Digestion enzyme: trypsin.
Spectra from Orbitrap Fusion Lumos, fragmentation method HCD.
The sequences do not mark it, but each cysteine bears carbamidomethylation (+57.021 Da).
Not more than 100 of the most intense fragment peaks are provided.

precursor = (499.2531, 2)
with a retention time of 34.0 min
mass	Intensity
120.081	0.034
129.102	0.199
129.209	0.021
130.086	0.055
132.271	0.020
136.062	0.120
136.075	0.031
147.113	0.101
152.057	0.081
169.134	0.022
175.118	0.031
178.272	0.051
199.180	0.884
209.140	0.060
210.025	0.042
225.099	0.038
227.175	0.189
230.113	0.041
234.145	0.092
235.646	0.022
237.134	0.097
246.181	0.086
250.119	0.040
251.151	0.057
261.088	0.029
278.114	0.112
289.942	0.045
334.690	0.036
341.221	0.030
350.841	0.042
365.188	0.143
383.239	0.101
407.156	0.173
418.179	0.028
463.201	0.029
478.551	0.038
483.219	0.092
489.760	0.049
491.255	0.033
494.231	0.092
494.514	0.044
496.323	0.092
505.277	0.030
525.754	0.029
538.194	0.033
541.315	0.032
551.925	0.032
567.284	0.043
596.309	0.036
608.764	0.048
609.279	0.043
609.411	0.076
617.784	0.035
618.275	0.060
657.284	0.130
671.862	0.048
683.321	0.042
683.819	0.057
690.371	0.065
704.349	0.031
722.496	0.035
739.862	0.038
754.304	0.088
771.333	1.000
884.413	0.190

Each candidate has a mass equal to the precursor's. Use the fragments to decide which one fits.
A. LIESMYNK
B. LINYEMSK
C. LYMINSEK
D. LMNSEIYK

The answer is LINYEMSK, option B. Series b and y, matched ions: 4 for A, 9 for B, 2 for C and 2 for D.

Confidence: very high
Peak annotations:
147.113,y1+
234.145,y2+
365.188,y3+
494.231,y4+
657.284,y5+
771.333,y6+
884.413,y7+
227.175,b2+
341.221,b3+
129.102,y1-H2O+
130.086,y1-NH3+
754.304,y6-NH3+
199.180,a2+
250.119,internal-NY-CO
261.088,internal-EM
278.114,internal-NY
407.156,internal-NYE
538.194,internal-NYEM
136.075,imm Y
Apparently also in the isolation window: QQKDLTEDHSSLLLHVK (4+, m/z 498.52): y2+ 246.181, y3+ 383.239, y4+ 496.323, y5+ 609.411, y6+ 722.496